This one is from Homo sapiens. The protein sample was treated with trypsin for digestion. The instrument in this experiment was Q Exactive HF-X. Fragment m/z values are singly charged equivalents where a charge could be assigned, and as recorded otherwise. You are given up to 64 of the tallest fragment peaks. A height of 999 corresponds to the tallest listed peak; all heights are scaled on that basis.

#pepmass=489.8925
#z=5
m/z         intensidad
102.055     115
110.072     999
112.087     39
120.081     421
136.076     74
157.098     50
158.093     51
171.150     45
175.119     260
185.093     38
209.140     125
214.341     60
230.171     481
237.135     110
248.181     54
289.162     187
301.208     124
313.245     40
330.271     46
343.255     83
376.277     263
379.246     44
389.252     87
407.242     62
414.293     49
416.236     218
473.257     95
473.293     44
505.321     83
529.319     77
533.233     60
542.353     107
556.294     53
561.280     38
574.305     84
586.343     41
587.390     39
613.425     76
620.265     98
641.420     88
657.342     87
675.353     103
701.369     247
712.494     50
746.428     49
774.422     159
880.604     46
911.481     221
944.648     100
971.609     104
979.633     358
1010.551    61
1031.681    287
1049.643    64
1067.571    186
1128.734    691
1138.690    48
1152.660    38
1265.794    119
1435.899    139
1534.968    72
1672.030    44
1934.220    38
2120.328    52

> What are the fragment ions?
175.119 → y1 +R
389.252 → y3 +IT
587.390 → y5 +VV
944.648 → y6 +K(+229.16)
1031.681 → y7 +S
1128.734 → y8 +P
1265.794 → y9 +H
1435.899 → y11 +GI
1534.968 → y12 +V
1672.030 → y13 +H
301.208 → b1 +(+229.16)-A
416.236 → b2 +N(+0.98)
473.257 → b3 +G
574.305 → b4 +T
675.353 → b5 +T
774.422 → b6 +V
911.481 → b7 +H
1010.551 → b8 +V
1067.571 → b9 +G
158.093 → y1-NH3
556.294 → b4-H2O
657.342 → b5-H2O
746.428 → a6
157.098 → int. VG
185.093 → int. PS
209.140 → int. VH-CO
237.135 → int. VH
407.242 → int. HVGI
542.353 → int. PSK(+229.16)
641.420 → int. PSK(+229.16)V
110.072 → immonium H
112.087 → immonium R-NH3
230.171 → cleaved tag

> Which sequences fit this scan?
(+229.16)-AN(+0.98)GTTVHVGIHPSK(+229.16)VVITR (confident)